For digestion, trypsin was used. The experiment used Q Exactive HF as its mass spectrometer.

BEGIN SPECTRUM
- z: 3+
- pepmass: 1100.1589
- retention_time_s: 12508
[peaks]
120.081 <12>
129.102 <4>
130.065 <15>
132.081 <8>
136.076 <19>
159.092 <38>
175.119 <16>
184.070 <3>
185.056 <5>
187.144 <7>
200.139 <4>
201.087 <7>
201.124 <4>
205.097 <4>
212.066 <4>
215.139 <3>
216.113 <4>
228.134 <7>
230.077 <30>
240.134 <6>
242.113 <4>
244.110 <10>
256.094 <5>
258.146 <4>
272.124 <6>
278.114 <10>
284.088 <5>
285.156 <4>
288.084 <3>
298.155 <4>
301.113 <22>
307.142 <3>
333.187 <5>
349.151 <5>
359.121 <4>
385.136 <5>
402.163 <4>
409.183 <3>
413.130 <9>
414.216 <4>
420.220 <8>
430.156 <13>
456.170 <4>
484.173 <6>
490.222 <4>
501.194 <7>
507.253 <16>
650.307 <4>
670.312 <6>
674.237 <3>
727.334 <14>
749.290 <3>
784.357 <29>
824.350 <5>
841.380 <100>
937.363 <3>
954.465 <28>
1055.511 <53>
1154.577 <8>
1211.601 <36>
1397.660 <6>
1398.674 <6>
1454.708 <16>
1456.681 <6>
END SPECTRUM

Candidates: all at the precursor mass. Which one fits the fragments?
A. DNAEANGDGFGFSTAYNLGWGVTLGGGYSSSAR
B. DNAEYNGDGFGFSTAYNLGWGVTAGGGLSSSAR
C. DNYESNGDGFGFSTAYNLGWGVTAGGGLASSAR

A, that is, DNAEANGDGFGFSTAYNLGWGVTLGGGYSSSAR. Matched b and y ion counts: 17 for A, 7 for B and 4 for C.

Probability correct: 99%
Assignments: 120.081 = F immonium | 136.076 = Y immonium | 159.092 = W immonium | 175.119 = y1+ | 187.144 = int TL-CO | 200.139 = int NL-CO | 201.087 = int AE | 201.124 = int VT | 205.097 = int GF | 212.066 = b2-H2O+ | 215.139 = int TL | 216.113 = int GW-CO | 228.134 = int NL | 230.077 = b2+ | 240.134 = int GVT-H2O | 244.110 = int GW | 258.146 = int GVT | 272.124 = int AEA | 278.114 = int YN | 284.088 = b3-NH3+ | 285.156 = int NLG | 301.113 = b3+ | 333.187 = y3+ | 349.151 = int AYN | 402.163 = a4+ | 413.130 = b4-NH3+ | 414.216 = int LGWG | 420.220 = y4+ | 430.156 = b4+ | 484.173 = b5-NH3+ | 490.222 = y5-NH3+ | 501.194 = b5+ | 507.253 = y5+ | 670.312 = y6+ | 727.334 = y7+ | 784.357 = y8+ | 824.350 = y9-NH3+ | 841.380 = y9+ | 954.465 = y10+ | 1055.511 = y11+ | 1154.577 = y12+ | 1211.601 = y13+ | 1454.708 = y15+